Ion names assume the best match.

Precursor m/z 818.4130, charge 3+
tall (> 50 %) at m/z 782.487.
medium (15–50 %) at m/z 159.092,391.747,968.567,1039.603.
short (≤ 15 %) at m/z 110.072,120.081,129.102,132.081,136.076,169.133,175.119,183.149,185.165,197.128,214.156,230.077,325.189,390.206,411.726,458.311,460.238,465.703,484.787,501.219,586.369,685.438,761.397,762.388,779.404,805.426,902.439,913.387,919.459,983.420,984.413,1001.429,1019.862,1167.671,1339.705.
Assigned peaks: 175.119 y1 +R; 458.311 y4 +GLI; 586.369 y5 +Q; 685.438 y6 +V; 782.487 y7 +P; 391.747 y7^2; 968.567 y8 +W; 484.787 y8^2; 1039.603 y9 +A; 1167.671 y11 +GA; 1339.705 y13 +GD; 779.404 b7; 390.206 b7^2; 465.703 b8^2 +C(triox); 1001.429 b9 +A; 501.219 b9^2; 761.397 b7-18; 983.420 b9-18; 984.413 b9-17; 214.156 a2; 169.133 internal PV-28; 197.128 internal PV; 230.077 internal GDG; 325.189 internal PVQ; 110.072 Imm-H; 159.092 Imm-W
Peptide call: QIEGHTIC(triox)ALGDGAAWPVQGLIR
Posterior probability: 90%
Modified residues: trioxidation on C8; Chemical formula: C106H169N31O34S; Theoretical neutral mass: 2452.2169 Da; Explained intensity: 81%; Bond coverage: 12 of 22; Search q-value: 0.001; Protein match: NADH dehydrogenase [ubiquinone] flavoprotein 1, mitochondrial (Ndufv1, Q91YT0); Position in protein: 418-440; Taxon: Mus musculus; Observed mass: 2452.217 Da

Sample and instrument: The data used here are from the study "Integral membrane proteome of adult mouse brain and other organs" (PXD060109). Sample from Mus musculus. The sample: genotype: wild type; material: heart; extract: integral membrane fraction (carbonate-extracted); time: adult. Digestion of the proteins employed trypsin.